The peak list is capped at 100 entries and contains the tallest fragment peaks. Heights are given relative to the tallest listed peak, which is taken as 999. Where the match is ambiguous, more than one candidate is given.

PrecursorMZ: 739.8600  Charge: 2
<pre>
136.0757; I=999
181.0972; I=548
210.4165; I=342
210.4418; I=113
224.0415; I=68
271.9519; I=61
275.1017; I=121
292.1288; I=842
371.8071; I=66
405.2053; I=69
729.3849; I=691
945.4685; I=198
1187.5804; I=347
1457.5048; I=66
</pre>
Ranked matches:
  YQLETDPEEARK 0.90
Modified residues: none; Formula: C63H99N17O24; Calculated monoisotopic mass: 1477.7049 Da; Error: +0.4 ppm; Bonds covered: 4 of 11; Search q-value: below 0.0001; Protein's organism: Bacillus subtilis; Precursor neutral mass: 1477.705 Da; Order not fixed by the main ion series: Y1-Q2, T5-D6, P7-K12
Fragment ions:
- 136.08: Imm-Y
- 292.13: b2
- 729.38: y6
- 1187.58: y10
- 945.47: y8
- 275.10: b2-NH3
- 405.21: b3

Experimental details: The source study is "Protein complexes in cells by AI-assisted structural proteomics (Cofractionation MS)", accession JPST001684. Source species: Bacillus subtilis subsp. subtilis str. 168. Recorded for this sample: strain: 168. Digestion enzyme: trypsin. Data acquired on Q Exactive.